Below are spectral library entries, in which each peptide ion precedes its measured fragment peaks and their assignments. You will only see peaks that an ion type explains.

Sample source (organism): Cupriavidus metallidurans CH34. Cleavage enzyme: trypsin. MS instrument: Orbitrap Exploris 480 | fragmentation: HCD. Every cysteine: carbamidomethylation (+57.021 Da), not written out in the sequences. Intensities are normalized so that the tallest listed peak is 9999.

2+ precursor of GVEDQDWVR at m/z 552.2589
* 129.102 / 9999 a2+
* 947.420 / 4194 y7+
* 818.378 / 2580 y6+
* 175.119 / 2422 y1+
* 157.097 / 2389 b2+
* 703.352 / 2029 y5+
* 460.266 / 2001 y3+
* 575.293 / 1273 y4+
* 274.187 / 1022 y2+
* 686.325 / 835 y5-NH3+
* 227.066 / 568 internal-ED-H2O
* 159.091 / 457 imm(W)
* 244.092 / 393 internal-DQ
* 201.123 / 312 internal-VE-CO
* 245.075 / 239 internal-ED
* 257.161 / 215 y2-NH3+
* 359.119 / 190 internal-DQD
* 158.090 / 183 y1-NH3+
* 443.240 / 159 y3-NH3+
* 801.352 / 147 y6-NH3+
* 401.176 / 138 y6-NH3++
* 302.113 / 138 internal-DW
* 488.159 / 136 internal-EDQD
* 129.112 / 128 imm(R)
* 229.118 / 128 internal-VE
* 286.141 / 127 b3+
* 685.337 / 127 y5-H2O+
* 343.174 / 125 y5-H2O++
* 217.081 / 123 internal-ED-CO
* 558.269 / 106 y4-NH3+
Probability correct: 99%

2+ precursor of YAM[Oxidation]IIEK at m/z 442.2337
* 136.075 / 9999 imm(Y)
* 129.102 / 6981 y1-H2O+
* 147.112 / 2923 y1+
* 130.086 / 2730 y1-NH3+
* 354.156 / 1274 a3+
* 207.113 / 1077 a2+
* 656.398 / 855 y6-CH4SO+
* 389.242 / 664 y3+
* 258.143 / 438 y2-H2O+
* 649.363 / 389 y5+
* 235.110 / 330 b2+
* 720.393 / 302 y6+
Probability correct: 98%

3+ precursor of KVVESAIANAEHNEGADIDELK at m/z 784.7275
* 260.197 / 9999 y2+
* 1103.511 / 7599 y10+
* 1063.504 / 7166 y20++ M+1
* 1240.584 / 5287 y11+
* 860.435 / 4940 y8+
* 504.267 / 4495 y4+
* 228.171 / 4432 b2+
* 210.161 / 4412 b2-H2O+
* 371.229 / 4338 y3-H2O+
* 989.477 / 4321 y9+
* 617.350 / 4161 y5+
* 229.118 / 4159 internal-VE
* 389.241 / 3942 y3+
* 1625.735 / 3757 y15+
* 200.176 / 3714 a2+
* 948.954 / 3557 y18++
* 1063.011 / 3540 y20++
* 1013.468 / 3449 y19++
* 813.876 / 3332 y15++ M+1
* 316.150 / 2996 internal-VES
* 621.295 / 2953 y11++ M+1
* 1369.627 / 2944 y12+
* 245.077 / 2906 internal-DE
* 869.912 / 2812 y16++
* 1554.719 / 2776 y14+
* 813.371 / 2706 y15++
* 868.418 / 2624 b17++
* 327.242 / 2520 b3+
* 211.144 / 2484 b2-NH3+
* 387.188 / 2454 internal-VESA
* 299.244 / 2428 a3+
* 201.123 / 2387 internal-VE-CO
* 272.160 / 2344 b5++
* 288.119 / 2256 internal-ESA
* 244.093 / 2208 internal-NE
* 1112.552 / 2153 y21++
* 620.799 / 2091 y11++
* 614.348 / 2075 b6+
* 358.162 / 2035 internal-IDE
* 732.375 / 2014 y6+
* 309.230 / 1915 b3-H2O+
* 940.445 / 1843 y18-NH3++
* 1608.707 / 1655 y15-NH3+
* 777.857 / 1609 y14++
* 905.437 / 1509 y17++
* 798.479 / 1410 b8+
* 1004.974 / 1352 y19-NH3++
* 486.258 / 1334 y4-H2O+
* 786.394 / 1308 y7-NH3+
* 438.173 / 1235 internal-HNEG
* 298.139 / 1154 internal-VES-H2O
* 456.286 / 1065 b4+
* 267.108 / 1055 internal-EH
* 270.109 / 1029 internal-ESA-H2O
Probability correct: 99%

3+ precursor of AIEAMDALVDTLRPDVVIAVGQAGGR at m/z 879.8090
* 185.128 / 9999 b2+
* 1127.605 / 8421 y22++ M+1
* 1004.571 / 8317 y20++ M+1
* 1163.125 / 8241 y23++ M+1
* 1061.591 / 8208 y21++
* 1227.643 / 8060 y24++ M+1
* 912.010 / 6657 y18++
* 1004.071 / 5974 y20++
* 804.962 / 5909 y16++
* 314.170 / 5827 b3+
* 300.155 / 5526 internal-DAL
* 1127.110 / 5453 y22++
* 968.551 / 5098 y19++
* 1162.621 / 4953 y23++
* 1227.145 / 4877 y24++
* 862.475 / 4647 y17++
* 385.207 / 4038 b4+
* 1238.685 / 3787 y13+
* 1026.605 / 3323 y11+
* 399.224 / 2593 internal-DALV
* 545.279 / 2471 y6+
* 715.383 / 2082 y8+
* 828.466 / 1803 y9+
* 201.087 / 1794 internal-EA
* 1218.635 / 1790 y24-NH3++
* 644.345 / 1315 y7+
* 697.898 / 1301 y14++
* 243.133 / 1113 internal-IE
* 702.310 / 1072 b7+
* 1218.133 / 1055 y24-H2O++
* 318.111 / 1025 internal-AMD
* 314.118 / 1010 internal-EAM-H2O
* 371.238 / 921 internal-TLR
* 927.540 / 829 y10+
* 631.272 / 815 b6+
* 1053.074 / 714 y21-NH3++
* 360.199 / 685 y4+
* 247.075 / 653 internal-MD
* 447.151 / 630 internal-EAMD
* 488.252 / 630 y5+
* 312.155 / 610 internal-PDV
* 215.137 / 569 internal-TL
* 183.076 / 567 internal-EA-H2O
* 995.559 / 544 y20-NH3++
* 389.149 / 531 internal-AMDA
* 343.170 / 523 y4-NH3+
* 328.187 / 514 internal-LVD
* 332.127 / 474 internal-EAM
* 613.268 / 459 b6-H2O+
* 411.221 / 439 internal-PDVV
* 213.087 / 433 internal-PD
* 199.144 / 419 internal-VV
* 187.071 / 395 internal-DA
* 1399.729 / 374 b13+
Probability correct: 99%